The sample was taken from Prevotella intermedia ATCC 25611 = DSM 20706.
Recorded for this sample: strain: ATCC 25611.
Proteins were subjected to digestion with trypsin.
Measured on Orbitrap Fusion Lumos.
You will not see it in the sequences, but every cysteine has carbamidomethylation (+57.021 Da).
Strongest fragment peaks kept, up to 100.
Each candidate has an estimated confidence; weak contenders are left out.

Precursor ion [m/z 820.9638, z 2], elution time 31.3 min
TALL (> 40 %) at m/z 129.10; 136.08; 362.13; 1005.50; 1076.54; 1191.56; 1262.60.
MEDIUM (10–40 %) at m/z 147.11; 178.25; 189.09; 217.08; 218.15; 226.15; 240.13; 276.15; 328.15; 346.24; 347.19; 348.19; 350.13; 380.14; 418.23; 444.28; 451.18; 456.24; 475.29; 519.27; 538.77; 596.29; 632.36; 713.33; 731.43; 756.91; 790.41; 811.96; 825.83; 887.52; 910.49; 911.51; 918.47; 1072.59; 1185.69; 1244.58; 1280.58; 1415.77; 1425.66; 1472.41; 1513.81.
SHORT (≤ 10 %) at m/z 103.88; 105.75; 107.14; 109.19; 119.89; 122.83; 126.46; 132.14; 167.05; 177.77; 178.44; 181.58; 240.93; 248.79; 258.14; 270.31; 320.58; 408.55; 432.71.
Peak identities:
129.10,y1-H2O
147.11,y1
226.15,b2
258.14,y2-H2O
276.15,y2
328.15,PTE internal
347.19,y3
418.23,y4
456.24,b4
519.27,y5
632.36,y6
731.43,y7
756.91,y15^2+
811.96,prec-H2O^2+
887.52,y9
910.49,b9
1072.59,y11
1185.69,y12
1415.77,y14
Match: KPTEIGQGVVLTAAEK [confident, 99%]
PTMs: none; Molecular formula: C72H125N19O24; Theoretical neutral mass: 1639.9145 Da; Error: -0.9 ppm; Bond coverage: 12 of 15; Protein's organism: Prevotella intermedia; Order not shown by the fragments: T3-E4, G6-Q7, G8-V9
Further peaks fit a co-eluting peptide: DTYADASQWEEKAK/2 at m/z 821.37, with b2 217.08, y2 218.15, y3 346.24, b3 380.14, b4 451.18, y4 475.29, y6 790.41, y7 918.47, y8 1005.50, y9 1076.54, y10 1191.56, y11 1262.60, y12 1425.66